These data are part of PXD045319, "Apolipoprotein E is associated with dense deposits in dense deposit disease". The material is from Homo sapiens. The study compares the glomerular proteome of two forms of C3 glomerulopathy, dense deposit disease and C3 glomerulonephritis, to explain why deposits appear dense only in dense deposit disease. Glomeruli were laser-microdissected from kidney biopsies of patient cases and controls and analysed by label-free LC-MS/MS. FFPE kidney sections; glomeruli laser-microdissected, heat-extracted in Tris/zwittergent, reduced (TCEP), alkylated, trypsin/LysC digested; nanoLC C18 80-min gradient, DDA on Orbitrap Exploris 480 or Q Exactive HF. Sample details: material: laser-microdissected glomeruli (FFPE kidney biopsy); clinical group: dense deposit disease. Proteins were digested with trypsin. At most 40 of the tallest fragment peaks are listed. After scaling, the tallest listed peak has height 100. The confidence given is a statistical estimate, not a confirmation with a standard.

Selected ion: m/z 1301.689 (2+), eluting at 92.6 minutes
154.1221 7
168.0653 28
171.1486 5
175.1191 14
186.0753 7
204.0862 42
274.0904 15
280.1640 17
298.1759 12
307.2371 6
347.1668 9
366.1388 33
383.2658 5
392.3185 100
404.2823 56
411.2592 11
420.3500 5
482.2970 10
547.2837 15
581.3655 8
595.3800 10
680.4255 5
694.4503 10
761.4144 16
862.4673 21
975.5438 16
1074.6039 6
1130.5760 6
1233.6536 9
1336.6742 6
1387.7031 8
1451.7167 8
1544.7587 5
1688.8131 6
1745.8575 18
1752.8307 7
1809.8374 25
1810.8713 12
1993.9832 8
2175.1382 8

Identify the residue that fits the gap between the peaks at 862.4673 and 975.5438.
Gap: 113.0765 | Match: leucine or isoleucine (L/I) | Residue mass: 113.0841

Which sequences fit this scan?
1) VVPTVLALGSDVDM[Oxidation]DVLTTLSLGDR (99%)

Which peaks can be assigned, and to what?
171.15 [a2], 175.12 [y1], 280.16 [internal-VPT-H2O], 298.18 [internal-VPT], 347.17 [y3], 411.26 [internal-PTVL], 482.30 [internal-PTVLA], 547.28 [y5], 595.38 [internal-PTVLAL], 680.43 [b7], 761.41 [y7], 862.47 [y8], 975.54 [y9], 1074.60 [y10], 1336.67 [y12], 1387.70 [y13-CH4SO], 1451.72 [y13], 1745.86 [y17-CH4SO], 1752.83 [y16], 1809.84 [y17], 1993.98 [y19]

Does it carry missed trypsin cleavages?
None present.